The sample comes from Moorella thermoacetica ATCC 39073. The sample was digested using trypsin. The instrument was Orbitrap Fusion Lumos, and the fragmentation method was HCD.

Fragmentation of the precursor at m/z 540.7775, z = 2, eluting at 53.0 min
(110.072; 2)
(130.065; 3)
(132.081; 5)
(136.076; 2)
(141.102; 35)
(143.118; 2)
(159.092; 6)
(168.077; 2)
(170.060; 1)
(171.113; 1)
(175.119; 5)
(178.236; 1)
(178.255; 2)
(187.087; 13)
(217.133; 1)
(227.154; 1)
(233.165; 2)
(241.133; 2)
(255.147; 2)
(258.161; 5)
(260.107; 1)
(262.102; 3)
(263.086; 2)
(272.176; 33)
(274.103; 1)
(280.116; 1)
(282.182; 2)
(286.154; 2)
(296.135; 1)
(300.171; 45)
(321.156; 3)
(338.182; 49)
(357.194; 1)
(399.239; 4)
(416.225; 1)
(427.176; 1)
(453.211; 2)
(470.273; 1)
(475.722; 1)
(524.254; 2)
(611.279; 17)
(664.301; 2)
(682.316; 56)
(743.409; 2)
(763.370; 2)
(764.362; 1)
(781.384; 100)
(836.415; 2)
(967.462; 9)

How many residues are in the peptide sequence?
The peptide is 9 residues long.

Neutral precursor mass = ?
The m/z less the proton mass (1.00728), all multiplied by 2, is 1079.540 Da.

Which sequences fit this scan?
LWVASADYR (99%)

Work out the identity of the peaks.
- 136.08: immonium Y
- 143.12: internal-VA-CO
- 159.09: immonium W
- 171.11: internal-VA
- 175.12: y1+
- 258.16: internal-WV-CO
- 272.18: a2+
- 274.10: internal-SAD
- 286.15: internal-WV
- 300.17: b2+
- 321.16: y2-NH3+
- 338.18: y2+
- 357.19: internal-WVA
- 399.24: b3+
- 453.21: y3+
- 470.27: b4+
- 475.72: y8-NH3++
- 611.28: y5+
- 664.30: y6-H2O+
- 682.32: y6+
- 763.37: y7-H2O+
- 764.36: y7-NH3+
- 781.38: y7+
- 967.46: y8+

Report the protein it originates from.
Isoleucine--tRNA ligase (ileS, Q2RK59), residues 621 to 629; number of other genes with the same peptide: 1.

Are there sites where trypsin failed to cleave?
No site was missed.

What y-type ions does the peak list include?
y1, y2, y3, y5, y6, y7 and y8.

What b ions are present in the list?
b2, b3 and b4.